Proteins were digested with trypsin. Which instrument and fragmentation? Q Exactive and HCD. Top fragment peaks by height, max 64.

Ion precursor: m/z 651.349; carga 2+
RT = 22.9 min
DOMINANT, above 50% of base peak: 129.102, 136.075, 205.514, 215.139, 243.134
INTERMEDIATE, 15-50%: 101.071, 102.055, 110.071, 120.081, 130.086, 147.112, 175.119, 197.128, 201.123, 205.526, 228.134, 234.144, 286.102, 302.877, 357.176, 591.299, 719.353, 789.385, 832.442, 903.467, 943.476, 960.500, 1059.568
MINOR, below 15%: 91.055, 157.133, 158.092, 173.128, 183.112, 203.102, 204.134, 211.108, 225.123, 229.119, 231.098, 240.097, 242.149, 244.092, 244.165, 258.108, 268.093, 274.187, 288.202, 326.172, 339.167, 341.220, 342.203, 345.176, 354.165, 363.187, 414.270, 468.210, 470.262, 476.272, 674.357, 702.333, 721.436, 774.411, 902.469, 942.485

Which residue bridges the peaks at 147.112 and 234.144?
The residue mass of serine (S) is 87.032, which matches the gap of 87.032.

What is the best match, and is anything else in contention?
LEVQLQDLQ(+0.98)SK
Confidence: secure, 99%

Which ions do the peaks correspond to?
147.11 y1
234.14 y2
363.19 y3
476.27 y4
591.30 y5
719.35 y6
832.44 y7
960.50 y8
1059.57 y9
243.13 b2
342.20 b3
470.26 b4
129.10 y1-H2O
130.09 y1-NH3
345.18 y3-H2O
702.33 y6-NH3
942.49 y8-H2O
943.48 y8-NH3
225.12 b2-H2O
215.14 a2
339.17 internal-EVQ-H2O
341.22 internal-VQL
357.18 internal-EVQ
101.07 Imm-Q
102.06 Imm-E

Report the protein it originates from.
Myosin-11 (Myh11, O08638), residues 1257 to 1267.